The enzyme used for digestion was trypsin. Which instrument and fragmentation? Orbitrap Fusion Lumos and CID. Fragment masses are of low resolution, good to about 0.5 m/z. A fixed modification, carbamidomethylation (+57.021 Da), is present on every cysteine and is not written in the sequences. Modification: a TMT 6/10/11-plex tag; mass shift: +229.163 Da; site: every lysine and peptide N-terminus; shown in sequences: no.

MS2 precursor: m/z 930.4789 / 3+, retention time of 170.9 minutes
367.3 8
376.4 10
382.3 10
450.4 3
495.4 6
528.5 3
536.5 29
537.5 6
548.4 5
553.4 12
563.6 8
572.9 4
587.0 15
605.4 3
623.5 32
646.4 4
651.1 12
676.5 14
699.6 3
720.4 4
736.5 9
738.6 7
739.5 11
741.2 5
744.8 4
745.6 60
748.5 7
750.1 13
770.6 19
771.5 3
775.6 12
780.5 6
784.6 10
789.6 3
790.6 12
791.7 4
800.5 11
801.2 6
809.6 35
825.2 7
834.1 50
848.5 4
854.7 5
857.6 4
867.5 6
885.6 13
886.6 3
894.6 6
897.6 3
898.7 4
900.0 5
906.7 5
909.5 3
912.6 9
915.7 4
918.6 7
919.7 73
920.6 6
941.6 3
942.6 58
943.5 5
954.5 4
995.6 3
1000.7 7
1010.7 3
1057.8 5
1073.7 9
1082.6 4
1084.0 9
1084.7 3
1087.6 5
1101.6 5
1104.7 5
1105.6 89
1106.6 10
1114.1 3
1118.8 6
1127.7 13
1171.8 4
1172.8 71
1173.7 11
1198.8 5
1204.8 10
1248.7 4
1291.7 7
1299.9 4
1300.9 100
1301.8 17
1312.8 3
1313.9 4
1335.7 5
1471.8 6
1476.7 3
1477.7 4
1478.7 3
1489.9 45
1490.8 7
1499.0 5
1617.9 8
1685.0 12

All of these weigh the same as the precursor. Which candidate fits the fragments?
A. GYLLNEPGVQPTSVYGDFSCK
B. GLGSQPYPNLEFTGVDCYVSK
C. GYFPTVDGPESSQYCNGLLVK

A, namely GYLLNEPGVQPTSVYGDFSCK. Number of matched b and y ions: 28 for A, 4 for B and 3 for C.

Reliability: almost certain, 99%
Identified fragments: 376.4 y1, 450.4 b2, 536.5 y2, 537.5 y2 iso1, 553.4 y7++, 563.6 b3, 587.0 b9++, 605.4 y3-H2O, 623.5 y3, 646.4 y9++, 651.1 b10++, 676.5 b4, 699.6 b11++, 736.5 y11-H2O++, 745.6 y11++, 750.1 b12++, 770.6 y4, 771.5 y4 iso1, 784.6 b13-H2O++, 790.6 b5, 791.7 b5 iso1, 800.5 y12-H2O++, 809.6 y12++, 834.1 b14-H2O++, 885.6 y5, 886.6 y5 iso1, 919.7 b6, 920.6 b6 iso1, 942.6 y6, 943.5 y6 iso1, 1000.7 y16++, 1010.7 b17++, 1057.8 y17++, 1073.7 b8, 1084.0 b18++, 1087.6 y7-H2O, 1105.6 y7, 1106.6 y7 iso1, 1114.1 y18++, 1127.7 b19++, 1172.8 b9, 1173.7 b9 iso1, 1204.8 y8, 1291.7 y9, 1300.9 b10, 1301.8 b10 iso1, 1471.8 y11-H2O, 1489.9 y11, 1490.8 y11 iso1, 1499.0 b12, 1617.9 y12, 1685.0 b14